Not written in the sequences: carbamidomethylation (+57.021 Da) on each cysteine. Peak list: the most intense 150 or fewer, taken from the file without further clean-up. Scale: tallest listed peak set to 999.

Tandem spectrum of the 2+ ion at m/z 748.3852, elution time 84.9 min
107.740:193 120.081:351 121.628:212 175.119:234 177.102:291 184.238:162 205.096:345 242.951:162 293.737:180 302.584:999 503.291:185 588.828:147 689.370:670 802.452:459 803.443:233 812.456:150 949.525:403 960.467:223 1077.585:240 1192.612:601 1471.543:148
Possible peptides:
1. GFVDQFIWQISR 99%
Modifications: none
Error: -4.1 ppm
Share of listed intensity explained: 57%
Taxon: Aspergillus brasiliensis
Annotated peaks:
- imm(F), 120.08
- y1, 175.12
- a2, 177.10
- b2, 205.10
- y4, 503.29
- y5, 689.37
- y6, 802.45
- y7, 949.53
- y8, 1077.59
- y9, 1192.61

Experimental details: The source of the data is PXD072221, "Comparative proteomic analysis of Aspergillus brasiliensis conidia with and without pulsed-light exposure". Sample from Aspergillus brasiliensis CBS 101740. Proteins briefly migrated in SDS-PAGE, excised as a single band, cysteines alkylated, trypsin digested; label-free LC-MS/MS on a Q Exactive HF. Sample details: strain: CBS 101740; material: conidia; treatment: untreated control; dose: 0 J/cm2. Digest: trypsin. Spectrometer: Q Exactive HF.